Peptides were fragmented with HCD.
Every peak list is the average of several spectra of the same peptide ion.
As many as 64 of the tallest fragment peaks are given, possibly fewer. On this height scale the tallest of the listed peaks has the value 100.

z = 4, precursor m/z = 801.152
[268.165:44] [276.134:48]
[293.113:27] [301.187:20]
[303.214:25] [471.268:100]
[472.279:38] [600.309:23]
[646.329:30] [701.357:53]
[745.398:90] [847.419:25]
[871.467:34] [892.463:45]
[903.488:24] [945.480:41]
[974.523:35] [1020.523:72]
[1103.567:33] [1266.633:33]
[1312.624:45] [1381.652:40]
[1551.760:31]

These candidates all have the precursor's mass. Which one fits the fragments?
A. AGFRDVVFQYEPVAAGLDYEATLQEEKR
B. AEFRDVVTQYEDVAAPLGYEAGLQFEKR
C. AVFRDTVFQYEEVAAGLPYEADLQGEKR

Answer: A
For the b and y ions, the match counts are 15 for A, 1 for B and 2 for C.

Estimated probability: 99%
Peak assignments: 303.214 is y2; 903.488 is y7; 974.523 is y8; 1103.567 is y9; 1266.633 is y10; 1381.652 is y11; 1551.760 is y13; 847.419 is y15++; 945.480 is y17++; 276.134 is b3; 646.329 is b6; 745.398 is b7; 892.463 is b8; 1020.523 is b9; 1312.624 is b11; 268.165 is int PVA; 293.113 is int YE